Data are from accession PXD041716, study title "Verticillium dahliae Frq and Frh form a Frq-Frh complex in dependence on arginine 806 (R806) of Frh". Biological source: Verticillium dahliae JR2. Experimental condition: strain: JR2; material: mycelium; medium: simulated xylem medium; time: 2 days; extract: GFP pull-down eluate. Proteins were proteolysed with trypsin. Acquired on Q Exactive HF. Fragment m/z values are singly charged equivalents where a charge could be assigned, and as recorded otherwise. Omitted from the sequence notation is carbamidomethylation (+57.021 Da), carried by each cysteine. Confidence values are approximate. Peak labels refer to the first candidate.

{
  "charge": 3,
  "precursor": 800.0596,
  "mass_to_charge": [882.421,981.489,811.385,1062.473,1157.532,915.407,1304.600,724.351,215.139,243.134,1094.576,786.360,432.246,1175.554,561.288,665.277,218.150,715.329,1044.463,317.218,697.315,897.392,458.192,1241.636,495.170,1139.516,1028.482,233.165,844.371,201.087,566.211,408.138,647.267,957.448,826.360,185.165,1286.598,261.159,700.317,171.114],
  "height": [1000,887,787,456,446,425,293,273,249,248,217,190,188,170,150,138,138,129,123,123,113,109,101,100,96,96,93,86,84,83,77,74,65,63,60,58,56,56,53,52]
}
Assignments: y2 (218.150), y3 (317.218), y4 (432.246), y5 (561.288), y6 (724.351), y7 (811.385), y8 (882.421), y9 (981.489), y10 (1094.576), y11 (1241.636), b2 (243.134), b7 (700.317), b9 (844.371), b10 (957.448), b11 (1028.482), b12 (1157.532), b13 (1304.600), b9-H2O (826.360), b12-H2O (1139.516), b13-H2O (1286.598), a2 (215.139), int. VA (171.114), int. AE (201.087), int. FI-CO (233.165), int. FI (261.159), int. YED (408.138), int. SYED (495.170)
Peptide call: LEPSGSEGSLAEFIVASYEDVAK
Confidence in the match: 0.99
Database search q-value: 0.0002 | Protein: Enoyl reductase (ER) domain-containing protein (BJF96_g7692, A0A2J8BW76) | Location: 101-123 | Protein's organism: Verticillium dahliae | Stretches of unproven order: L1-E2, P3-E7, G8-S9, A22-K23